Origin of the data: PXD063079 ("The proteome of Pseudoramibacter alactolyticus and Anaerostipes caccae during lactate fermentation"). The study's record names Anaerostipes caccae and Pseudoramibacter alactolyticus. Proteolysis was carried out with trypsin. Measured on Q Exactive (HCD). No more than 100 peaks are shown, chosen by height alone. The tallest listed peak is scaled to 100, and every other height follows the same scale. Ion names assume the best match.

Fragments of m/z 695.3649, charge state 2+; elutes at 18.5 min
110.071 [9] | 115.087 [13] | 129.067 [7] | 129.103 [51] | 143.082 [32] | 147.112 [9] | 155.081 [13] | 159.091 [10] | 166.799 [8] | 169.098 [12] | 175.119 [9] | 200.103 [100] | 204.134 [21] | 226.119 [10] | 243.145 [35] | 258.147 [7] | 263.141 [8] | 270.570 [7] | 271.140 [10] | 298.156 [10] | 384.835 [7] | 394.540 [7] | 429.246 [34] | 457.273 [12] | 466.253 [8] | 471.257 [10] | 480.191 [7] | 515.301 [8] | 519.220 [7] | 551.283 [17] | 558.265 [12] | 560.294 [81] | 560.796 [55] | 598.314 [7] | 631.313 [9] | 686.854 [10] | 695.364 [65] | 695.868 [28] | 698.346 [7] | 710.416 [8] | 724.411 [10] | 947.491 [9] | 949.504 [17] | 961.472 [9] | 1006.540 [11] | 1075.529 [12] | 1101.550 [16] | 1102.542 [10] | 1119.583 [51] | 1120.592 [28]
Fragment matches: y1 +K at 147.112, y4 +PGQ at 429.246, y8 at 947.491, y9 +Q at 1075.529, y10(2+) +W at 631.313, b4 at 558.265, b7 +QFK at 961.472, y1-H2O at 129.103, y2-NH3 at 258.147, b2-NH3 at 298.156, precursor-NH3(2+) at 686.854, precursor(2+) at 695.364, immonium W at 159.091, precursor(2+)+i at 695.868
Assignment: KWQDQFKPGQK
Confidence: 90%
Next best: none
Calculated mass: 1388.7201 Da
Error: -3.5 ppm
Explained intensity: 29%
Residues the ladder does not order: Q5-K7, P8-Q10